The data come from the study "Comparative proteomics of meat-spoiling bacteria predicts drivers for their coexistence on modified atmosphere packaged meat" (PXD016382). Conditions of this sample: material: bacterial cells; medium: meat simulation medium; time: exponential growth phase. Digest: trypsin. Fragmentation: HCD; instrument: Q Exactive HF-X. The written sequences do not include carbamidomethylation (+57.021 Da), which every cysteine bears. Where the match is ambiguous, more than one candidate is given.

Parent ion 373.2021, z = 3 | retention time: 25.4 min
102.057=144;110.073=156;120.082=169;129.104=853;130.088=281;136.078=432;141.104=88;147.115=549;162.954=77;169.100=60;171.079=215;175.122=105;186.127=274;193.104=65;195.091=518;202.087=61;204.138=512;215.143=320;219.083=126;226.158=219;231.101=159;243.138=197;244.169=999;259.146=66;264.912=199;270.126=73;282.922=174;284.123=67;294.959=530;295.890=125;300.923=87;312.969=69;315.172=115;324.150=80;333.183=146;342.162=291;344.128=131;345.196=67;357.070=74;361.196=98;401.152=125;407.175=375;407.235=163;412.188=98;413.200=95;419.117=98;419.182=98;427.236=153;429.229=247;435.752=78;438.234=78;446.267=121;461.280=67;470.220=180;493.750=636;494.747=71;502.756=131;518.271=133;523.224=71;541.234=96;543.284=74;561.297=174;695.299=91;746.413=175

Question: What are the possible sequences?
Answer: IEEGKDLEGK [0.99]

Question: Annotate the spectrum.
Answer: 102.06: Imm-E, 129.10: y1-H2O, 130.09: y1-NH3, 147.12: y1, 186.13: y2-H2O, 204.14: y2, 215.14: a2, 243.14: b2, 315.17: y3-H2O, 333.18: y3, 345.20: y6^2+, 429.23: y8-H2O^2+, 438.23: y8^2+, 446.27: y4, 493.75: y9-H2O^2+, 502.76: y9^2+, 543.28: y5-H2O, 561.30: y5, 746.41: y7

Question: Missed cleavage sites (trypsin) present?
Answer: The enzyme failed to cut after K5, giving a count of 1.

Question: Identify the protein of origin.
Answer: Class II fructose-bisphosphate aldolase (RAK27_14945, A0AAW9KCY8, Carnobacterium maltaromaticum), residues 247 to 256; number of other genes with the same peptide: 1.

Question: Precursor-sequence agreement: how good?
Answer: A theoretical m/z of 373.1960 puts the error at +16.3 ppm.

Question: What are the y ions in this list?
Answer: y1, y2, y3, y4, y5, y6, y7, y8 and y9.